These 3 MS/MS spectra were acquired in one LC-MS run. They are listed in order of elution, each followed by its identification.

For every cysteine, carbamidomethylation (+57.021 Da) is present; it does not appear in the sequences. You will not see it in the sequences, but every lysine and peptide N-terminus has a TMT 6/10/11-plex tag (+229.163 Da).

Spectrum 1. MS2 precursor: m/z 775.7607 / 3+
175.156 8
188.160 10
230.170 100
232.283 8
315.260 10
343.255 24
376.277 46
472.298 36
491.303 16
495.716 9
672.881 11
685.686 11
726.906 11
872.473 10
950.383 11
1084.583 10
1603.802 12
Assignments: [(230.170, "cleaved tag"), (315.260, "a1"), (343.255, "b1"), (376.277, "y1"), (472.298, "b2"), (491.303, "y2"), (672.881, "b7++"), (726.906, "y8++"), (872.473, "b5")]
Best hit: LEVWDKDLNFDDK with an M+1 precursor
Certainty: 99%
Alternatives: none

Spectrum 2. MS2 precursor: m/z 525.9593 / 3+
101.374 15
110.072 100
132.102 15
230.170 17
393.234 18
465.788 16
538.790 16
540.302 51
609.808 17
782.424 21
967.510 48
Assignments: [(110.072, "imm. H"), (132.102, "y1"), (230.170, "cleaved tag"), (393.234, "b1"), (540.302, "b2"), (609.808, "b8++"), (782.424, "b4"), (967.510, "b6")]
Best hit: YFIEQGHNILL
Certainty: 99%
Alternatives: none

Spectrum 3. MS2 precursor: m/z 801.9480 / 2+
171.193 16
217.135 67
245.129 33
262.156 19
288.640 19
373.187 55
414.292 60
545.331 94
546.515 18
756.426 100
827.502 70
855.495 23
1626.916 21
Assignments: [(217.135, "int. PF-CO"), (245.129, "int. PF"), (373.187, "int. PFQ"), (414.292, "b2"), (545.331, "b3"), (756.426, "b5"), (827.502, "a6"), (855.495, "b6")]
Best hit: ALMPNVPFQMLL
Certainty: 85%
Alternatives: none

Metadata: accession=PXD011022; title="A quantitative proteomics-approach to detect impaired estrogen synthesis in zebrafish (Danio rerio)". Species of origin: Danio rerio. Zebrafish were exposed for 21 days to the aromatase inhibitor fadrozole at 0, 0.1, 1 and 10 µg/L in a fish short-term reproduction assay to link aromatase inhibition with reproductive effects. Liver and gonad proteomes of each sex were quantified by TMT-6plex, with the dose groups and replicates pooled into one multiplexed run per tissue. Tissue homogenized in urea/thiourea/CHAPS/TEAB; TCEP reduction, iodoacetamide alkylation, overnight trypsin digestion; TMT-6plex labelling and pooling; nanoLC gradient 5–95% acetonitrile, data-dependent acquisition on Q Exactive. Conditions of this sample: material: liver; time: 21 days exposure. The proteins were cleaved with trypsin. Acquisition instrument: Q Exactive.